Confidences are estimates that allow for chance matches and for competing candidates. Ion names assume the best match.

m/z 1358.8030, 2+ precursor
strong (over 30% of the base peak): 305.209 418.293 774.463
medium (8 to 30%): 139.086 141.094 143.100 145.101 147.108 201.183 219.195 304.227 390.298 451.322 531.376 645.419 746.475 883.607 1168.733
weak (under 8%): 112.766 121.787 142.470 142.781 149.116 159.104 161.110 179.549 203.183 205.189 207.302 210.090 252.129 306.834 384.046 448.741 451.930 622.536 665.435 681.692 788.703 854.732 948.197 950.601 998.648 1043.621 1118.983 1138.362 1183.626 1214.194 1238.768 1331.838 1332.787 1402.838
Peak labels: 451.322: y1 | 883.607: y2 | 998.648: y3 | 1168.733: y5 | 1331.838: y6 | 1402.838: y7 | 418.293: b1 | 531.376: b2 | 645.419: b3 | 774.463: b4 | 1043.621: b7 | 390.298: a1 | 305.209: cleaved tag
First choice: [iTRAQ8plex]-IINEPTAASLAYGLDK[iTRAQ8plex]K[iTRAQ8plex] (0.99)
Modifications: an iTRAQ 8-plex tag on the N-terminus, an iTRAQ 8-plex tag on K16 and an iTRAQ 8-plex tag on K17
Molecular formula: C102[13C]21H206N29[15N]3O35
Monoisotopic mass: 2715.5939 Da
Error: -0.9 ppm
Matched intensity: 57%
Bonds covered: 11 of 16
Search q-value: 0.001
Protein match: Chaperone protein dnaK (dnaK, A0T0H7)
Protein positions: 168-184

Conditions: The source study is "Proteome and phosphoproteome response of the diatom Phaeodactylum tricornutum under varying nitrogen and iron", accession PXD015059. Sample origin: Phaeodactylum tricornutum. Sample conditions: material: cells. The digesting enzyme was trypsin. Data were collected on LTQ Orbitrap Velos.